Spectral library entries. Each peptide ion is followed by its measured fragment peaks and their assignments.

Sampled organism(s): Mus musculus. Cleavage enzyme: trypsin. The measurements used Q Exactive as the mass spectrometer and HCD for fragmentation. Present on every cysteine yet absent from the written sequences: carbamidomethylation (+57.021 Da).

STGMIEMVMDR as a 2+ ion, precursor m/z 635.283
<pre>
[89.060, 129]
[101.071, 200]
[102.055, 173] Imm-E
[104.053, 146] Imm-M
[110.071, 208]
[116.070, 312]
[120.080, 513]
[129.102, 456]
[130.086, 204]
[136.075, 262]
[143.081, 136]
[147.112, 371]
[159.091, 104]
[161.092, 253] a2
[171.076, 182] b2-H2O
[175.118, 573] y1
[189.069, 95] internal GM
[189.086, 137] b2
[204.610, 456]
[204.622, 1000]
[215.139, 122]
[228.097, 507] b3-H2O
[246.108, 430] b3
[248.160, 225]
[301.114, 196]
[301.149, 261]
[302.875, 225]
[377.148, 150] b4
[395.228, 176]
[412.145, 179]
[421.185, 194] y3
[508.312, 162]
[520.254, 131] y4
[651.294, 404] y5
[684.427, 104]
[694.411, 160]
[780.336, 710] y6
[841.485, 105]
[893.419, 594] y7
[1081.481, 385] y9
</pre>
Match probability: 99%

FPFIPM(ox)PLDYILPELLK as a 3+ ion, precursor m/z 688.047
<pre>
[147.112, 80] y1
[165.054, 114]
[183.149, 263]
[199.180, 115]
[217.133, 121] a2
[227.101, 372] internal PE
[243.132, 79] internal EL
[245.095, 376] internal PM(ox)
[245.128, 218] b2
[249.159, 81]
[251.102, 101] internal DY-CO
[279.097, 76] internal DY
[300.190, 92] y5^2+
[302.195, 164]
[302.883, 301]
[326.169, 329] internal PLD
[340.186, 561] internal LPE
[343.188, 138]
[358.210, 144] internal PFI
[373.280, 196] y3
[375.188, 198]
[392.195, 193] b3
[425.274, 130]
[453.268, 293] internal ILPE
[477.284, 205] a4
[505.279, 612] b4
[523.094, 89]
[566.351, 132]
[570.257, 274] internal PM(ox)PLD
[599.375, 1000] y5
[602.330, 209] b5
[685.367, 88] b6-CH4SO
[712.457, 577] y6
[749.367, 828] b6
[825.540, 216] y7
[988.609, 171] y8
[1074.530, 135] b9
[1103.627, 306] y9
[1238.597, 90]
[2060.350, 100]
</pre>
Match probability: 98%

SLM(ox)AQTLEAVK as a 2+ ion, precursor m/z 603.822
<pre>
[84.044, 161] Imm-E-H2O
[84.081, 430] Imm-K-NH3
[86.096, 893] Imm-L/I
[87.055, 103]
[101.071, 264] Imm-Q
[104.107, 212]
[110.071, 110]
[120.080, 468]
[129.065, 123]
[129.102, 420] y1-H2O
[130.086, 401] y1-NH3
[136.075, 353]
[147.075, 151]
[147.112, 488] y1
[158.092, 146]
[173.128, 1000] a2
[175.118, 363]
[183.112, 100] b2-H2O
[187.143, 273] internal TL-CO
[191.084, 131]
[199.143, 104]
[200.139, 119]
[201.122, 295] b2
[215.138, 151] internal TL
[246.180, 245] y2
[302.883, 228]
[317.218, 191] y3
[348.157, 196] b3
[446.259, 176] y4
[471.766, 96]
[523.260, 130]
[651.319, 103]
[660.389, 294] y6
[688.454, 111]
[741.360, 112]
[788.447, 148] y7
[797.896, 91]
[859.486, 451] y8
[942.519, 191] y9-CH4SO
[1006.516, 159] y9
</pre>
Match probability: 99%